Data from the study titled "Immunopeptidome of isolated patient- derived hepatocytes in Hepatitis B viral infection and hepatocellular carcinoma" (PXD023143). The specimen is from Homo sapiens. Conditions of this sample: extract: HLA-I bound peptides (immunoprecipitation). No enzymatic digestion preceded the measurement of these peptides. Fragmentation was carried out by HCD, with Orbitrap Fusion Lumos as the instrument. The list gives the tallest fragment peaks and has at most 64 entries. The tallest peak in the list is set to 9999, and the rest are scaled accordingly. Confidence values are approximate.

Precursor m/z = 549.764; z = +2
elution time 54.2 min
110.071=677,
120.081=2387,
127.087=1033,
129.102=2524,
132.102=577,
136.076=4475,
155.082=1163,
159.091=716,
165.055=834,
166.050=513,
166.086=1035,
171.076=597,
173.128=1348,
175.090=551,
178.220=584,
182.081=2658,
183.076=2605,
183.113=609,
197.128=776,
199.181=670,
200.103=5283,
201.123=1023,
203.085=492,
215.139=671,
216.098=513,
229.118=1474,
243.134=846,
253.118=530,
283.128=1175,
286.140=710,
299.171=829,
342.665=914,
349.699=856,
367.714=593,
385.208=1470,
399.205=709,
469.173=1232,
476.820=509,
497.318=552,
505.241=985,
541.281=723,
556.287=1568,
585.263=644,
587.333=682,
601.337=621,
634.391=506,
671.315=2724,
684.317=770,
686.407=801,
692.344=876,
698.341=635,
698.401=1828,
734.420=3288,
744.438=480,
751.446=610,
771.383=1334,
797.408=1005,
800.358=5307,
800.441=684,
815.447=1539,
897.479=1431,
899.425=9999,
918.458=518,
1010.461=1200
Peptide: AQVEDAFRY
Match probability: 0.99
Next best: n/a
PTMs: none
Monoisotopic mass: 1097.5142 Da
Share of listed intensity explained: 49%
Backbone bonds with an ion: 5 of 8
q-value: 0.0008
Source protein: Fatty acid synthase (FASN, P49327)
Measured neutral mass: 1097.513 Da
Annotated peaks:
110.071=677 "?",
120.081=2387 "F immonium",
127.087=1033 "?",
129.102=2524 "?",
132.102=577 "?",
136.076=4475 "Y immonium",
155.082=1163 "?",
159.091=716 "?",
165.055=834 "?",
166.050=513 "?",
166.086=1035 "?",
171.076=597 "?",
173.128=1348 "?",
175.090=551 "?",
178.220=584 "?",
182.081=2658 "y1",
183.076=2605 "b2-NH3",
183.113=609 "?",
197.128=776 "?",
199.181=670 "?",
200.103=5283 "b2",
201.123=1023 "int. VE-CO",
203.085=492 "?",
215.139=671 "?",
216.098=513 "?",
229.118=1474 "int. VE",
243.134=846 "?",
253.118=530 "?",
283.128=1175 "?",
286.140=710 "?",
299.171=829 "b3",
342.665=914 "?",
349.699=856 "?",
367.714=593 "?",
385.208=1470 "?",
399.205=709 "?",
469.173=1232 "?",
476.820=509 "?",
497.318=552 "?",
505.241=985 "y8-H2O 2+",
541.281=723 "?",
556.287=1568 "y4",
585.263=644 "?",
587.333=682 "?",
601.337=621 "?",
634.391=506 "?",
671.315=2724 "y5",
684.317=770 "?",
686.407=801 "?",
692.344=876 "?",
698.341=635 "?",
698.401=1828 "?",
734.420=3288 "?",
744.438=480 "?",
751.446=610 "?",
771.383=1334 "?",
797.408=1005 "?",
800.358=5307 "y6",
800.441=684 "?",
815.447=1539 "?",
897.479=1431 "?",
899.425=9999 "y7",
918.458=518 "?",
1010.461=1200 "y8-NH3"